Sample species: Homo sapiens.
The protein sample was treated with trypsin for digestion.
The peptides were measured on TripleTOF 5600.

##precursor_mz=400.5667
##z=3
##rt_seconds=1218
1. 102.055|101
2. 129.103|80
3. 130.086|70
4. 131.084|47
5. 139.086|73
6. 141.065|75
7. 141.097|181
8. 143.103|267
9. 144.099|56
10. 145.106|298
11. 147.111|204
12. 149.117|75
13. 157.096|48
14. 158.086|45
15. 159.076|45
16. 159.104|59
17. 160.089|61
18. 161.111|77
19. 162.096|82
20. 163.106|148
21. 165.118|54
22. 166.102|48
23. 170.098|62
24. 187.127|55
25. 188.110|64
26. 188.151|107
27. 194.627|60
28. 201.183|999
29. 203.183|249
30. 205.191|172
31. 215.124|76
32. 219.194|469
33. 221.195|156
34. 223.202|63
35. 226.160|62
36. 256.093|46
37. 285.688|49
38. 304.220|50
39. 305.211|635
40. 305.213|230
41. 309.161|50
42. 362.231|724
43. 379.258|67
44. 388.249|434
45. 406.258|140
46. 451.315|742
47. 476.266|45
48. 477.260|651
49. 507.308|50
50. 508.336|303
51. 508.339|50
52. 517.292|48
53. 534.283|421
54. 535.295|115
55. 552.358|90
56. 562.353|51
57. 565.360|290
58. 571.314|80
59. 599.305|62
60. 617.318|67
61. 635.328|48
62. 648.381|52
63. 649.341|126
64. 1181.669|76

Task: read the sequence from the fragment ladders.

Precursor at m/z 400.5667 and 3+, hence neutral mass 1198.678 Da.

y ladder as read from the C-terminus, with water plus a proton (19.018) as the base:
y1 451.315: +432.297 = K(+304.21)
y2 508.339: +57.024 = G
y3 565.360: +57.021 = G
End of the y ladder to MH+: 634.33 = a stretch that the mass alone does not identify

b series read N-terminus first; origin at a proton (1.007):
b1 362.231: +361.224 = G with the terminal +304.21
b2 477.260: +115.029 = D
b3 534.283: +57.023 = G
b4 635.328: +101.045 = T
End of the b ladder to MH+ - H2O: 546.35 = tentatively K(+304.21) + N, order unknown

The peptide assignment is [+304.2054]-GDGTGGK[+304.2054], for which the calculated mass is 1198.677 Da.

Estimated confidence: firm, 99%
Explained peaks: 451.315 y_1, 226.160 y_1^2, 508.339 y_2, 565.360 y_3, 362.231 b_1, 477.260 b_2, 534.283 b_3, 635.328 b_4, 617.318 b_4-18, 305.213 intact tag